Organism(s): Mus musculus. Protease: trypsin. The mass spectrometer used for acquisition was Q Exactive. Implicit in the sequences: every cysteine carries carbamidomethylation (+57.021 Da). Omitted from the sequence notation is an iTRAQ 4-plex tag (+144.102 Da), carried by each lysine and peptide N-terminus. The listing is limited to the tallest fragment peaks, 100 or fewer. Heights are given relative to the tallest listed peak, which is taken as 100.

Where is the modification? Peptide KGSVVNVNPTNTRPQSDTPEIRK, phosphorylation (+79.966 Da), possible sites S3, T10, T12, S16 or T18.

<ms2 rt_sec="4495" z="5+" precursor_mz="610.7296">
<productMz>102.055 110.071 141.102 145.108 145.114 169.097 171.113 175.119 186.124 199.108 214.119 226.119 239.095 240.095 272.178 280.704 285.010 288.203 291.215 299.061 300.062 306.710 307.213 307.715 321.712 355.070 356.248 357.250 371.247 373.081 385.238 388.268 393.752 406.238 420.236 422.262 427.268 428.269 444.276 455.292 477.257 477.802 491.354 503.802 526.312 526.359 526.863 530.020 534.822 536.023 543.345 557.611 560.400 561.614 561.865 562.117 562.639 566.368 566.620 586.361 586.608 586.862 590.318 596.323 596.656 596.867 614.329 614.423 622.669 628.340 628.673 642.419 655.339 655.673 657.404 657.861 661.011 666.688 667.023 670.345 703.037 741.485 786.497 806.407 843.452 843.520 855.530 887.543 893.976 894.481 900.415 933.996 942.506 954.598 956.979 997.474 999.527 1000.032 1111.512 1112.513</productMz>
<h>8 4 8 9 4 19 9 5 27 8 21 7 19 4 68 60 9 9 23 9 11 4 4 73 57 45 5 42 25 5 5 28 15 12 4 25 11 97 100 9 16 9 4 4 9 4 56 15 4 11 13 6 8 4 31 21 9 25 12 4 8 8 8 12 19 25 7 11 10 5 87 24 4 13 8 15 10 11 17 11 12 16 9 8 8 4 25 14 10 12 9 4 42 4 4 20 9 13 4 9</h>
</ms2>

b(6)++ at 477.257, y(15)+++ at 628.673 and y(15)++ at 942.506 will fit S3 but will not fit T10. Placement on S3 fits b(6)++ at 477.257, y(15)+++ at 628.673 and y(15)++ at 942.506; placement on T12 does not. The site that agrees with b(6)++ at 477.257, y(15)+++ at 628.673 and y(15)++ at 942.506 is S3 and not S16. With the modification at S3, the peptide reads KGS[Phospho]VVNVNPTNTRPQSDTPEIRK.

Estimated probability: 99%
Fragment assignments: y(6)++ 444.276; b(6)-H3PO4++ 428.269; y(15)+++ 628.673; b(3)-H3PO4++ 272.178; y(3)++ 280.704; b(4)-H3PO4++ 321.712; y(15)++ 942.506; VN-CO internal 186.124; b(5)-H3PO4++ 371.247; b(6)-H3PO4 855.530; b(4)-H3PO4 642.419; y(1) 291.215; VN internal 214.119; y(14)+++ M+1 596.656; y(16)+++ M+1 667.023; b(5)-H3PO4 741.485; b(6)++ 477.257; y(10)++ 657.861; y(5)++ 393.752; y(6) 887.543; y(16)++ M+1 1000.032; b(3)-H3PO4 543.345; y(14)+++ 596.323; y(14)++ M+1 894.481; y(16)+++ 666.688; y(14)++ 893.976; PT-CO internal 171.113; whole tag 145.108; y(16)++ 999.527; y(13)+++ 562.639; y(5) 786.497; b(7)-H3PO4++ 477.802; y(3) 560.400; imm E 102.055; PT internal 199.108; y(13)++ 843.452; PQ internal 226.119; y(5)-NH3++ 385.238; b(7)-H3PO4 954.598; b(5)++ 420.236; b(8)-H3PO4++ 534.822; y(15)-NH3++ 933.996